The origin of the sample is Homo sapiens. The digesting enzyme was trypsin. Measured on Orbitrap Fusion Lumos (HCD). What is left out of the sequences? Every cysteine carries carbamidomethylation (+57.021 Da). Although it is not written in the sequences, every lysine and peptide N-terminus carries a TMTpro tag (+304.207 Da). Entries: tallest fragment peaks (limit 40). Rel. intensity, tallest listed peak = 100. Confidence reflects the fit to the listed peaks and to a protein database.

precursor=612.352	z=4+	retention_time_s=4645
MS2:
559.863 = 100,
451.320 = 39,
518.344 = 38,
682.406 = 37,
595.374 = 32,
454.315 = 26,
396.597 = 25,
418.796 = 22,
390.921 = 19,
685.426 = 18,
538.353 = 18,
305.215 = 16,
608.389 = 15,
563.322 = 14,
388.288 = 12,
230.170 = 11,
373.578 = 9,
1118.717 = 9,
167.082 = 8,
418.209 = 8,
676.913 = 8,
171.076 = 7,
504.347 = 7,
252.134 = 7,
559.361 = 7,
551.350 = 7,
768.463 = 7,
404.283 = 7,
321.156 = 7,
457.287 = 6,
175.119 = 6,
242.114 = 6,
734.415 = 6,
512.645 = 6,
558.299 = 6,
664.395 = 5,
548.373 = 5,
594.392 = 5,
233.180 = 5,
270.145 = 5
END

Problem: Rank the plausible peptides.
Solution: VKAQT[Phospho]PPGPSLSGSK (0.99)

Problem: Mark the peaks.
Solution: 451.320 = y1, 538.353 = y2, 595.374 = y3, 682.406 = y4, 404.283 = b1, 418.796 = b2(2+), 454.315 = b3(2+), 518.344 = b4(2+), 734.415 = b8(2+), 664.395 = y4-H2O, 1118.717 = b5-H3PO4, 559.863 = b5-H3PO4(2+), 608.389 = b6-H3PO4(2+), 685.426 = b8-H3PO4(2+), 242.114 = internal GPS, 252.134 = internal PPG, 504.347 = internal KA, 305.215 = cleaved tag

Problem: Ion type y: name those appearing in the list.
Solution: y1, y2, y3 and y4.

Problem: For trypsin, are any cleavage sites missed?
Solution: The peptide has 1, after K2.